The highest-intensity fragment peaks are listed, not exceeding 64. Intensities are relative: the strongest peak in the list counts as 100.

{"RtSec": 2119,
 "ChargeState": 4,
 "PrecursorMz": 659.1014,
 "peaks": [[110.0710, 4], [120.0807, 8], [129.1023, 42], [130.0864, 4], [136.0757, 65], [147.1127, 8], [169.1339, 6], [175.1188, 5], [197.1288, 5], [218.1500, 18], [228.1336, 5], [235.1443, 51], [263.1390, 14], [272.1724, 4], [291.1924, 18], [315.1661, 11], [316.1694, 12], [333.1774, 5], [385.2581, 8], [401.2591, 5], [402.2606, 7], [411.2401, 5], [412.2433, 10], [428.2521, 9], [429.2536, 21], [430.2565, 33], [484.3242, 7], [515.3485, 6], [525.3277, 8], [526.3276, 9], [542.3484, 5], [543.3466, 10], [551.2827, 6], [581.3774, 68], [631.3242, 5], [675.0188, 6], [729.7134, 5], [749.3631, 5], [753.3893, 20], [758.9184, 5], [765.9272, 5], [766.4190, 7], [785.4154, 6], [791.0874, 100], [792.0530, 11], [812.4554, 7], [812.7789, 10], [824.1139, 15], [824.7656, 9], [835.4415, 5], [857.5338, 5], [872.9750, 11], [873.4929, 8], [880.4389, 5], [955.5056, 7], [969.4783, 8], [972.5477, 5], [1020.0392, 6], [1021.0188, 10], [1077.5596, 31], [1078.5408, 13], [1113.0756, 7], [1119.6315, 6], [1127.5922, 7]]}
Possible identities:
#1 YVLAGGYYRRPLNFTLSSLEDAK, probability 0.90
Calculated mass: 2632.3649 Da; Explained intensity: 48%; Bond coverage: 9 of 22; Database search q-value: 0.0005; From protein: Cysteine--tRNA ligase (cysS, B2UQX2); Organism: Akkermansia muciniphila
What each peak is: imm. F (120.0807) | y1-H2O (129.1023) | y1-NH3 (130.0864) | imm. Y (136.0757) | y1 (147.1127) | y2 (218.1500) | LN internal (228.1336) | a2 (235.1443) | b2 (263.1390) | y3-H2O (315.1661) | y3 (333.1774) | b4-H2O (429.2536) | y19+++ (729.7134) | y7 (749.3631) | y20+++ (753.3893) | y21+++ (791.0874) | y22+++ (824.1139) | y16++ (955.5056)
Apparently also in the isolation window: KPMTEEGKSLPWKFDYLPVIPR [z=4] - y1 (175.1188) | y2 (272.1724) | y3 (385.2581) | y4 (484.3242) | y5 (581.3774) | y8 (972.5477)

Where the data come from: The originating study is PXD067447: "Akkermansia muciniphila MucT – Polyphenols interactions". Organism: Akkermansia muciniphila ATCC BAA-835. Sample details: strain: MucT (ATCC BAA-835); material: cells; medium: basal medium; treatment: vehicle control; time: 21 h. Proteins were proteolysed with trypsin. The fragmentation method was HCD, and the measurements were made on Orbitrap Exploris 480.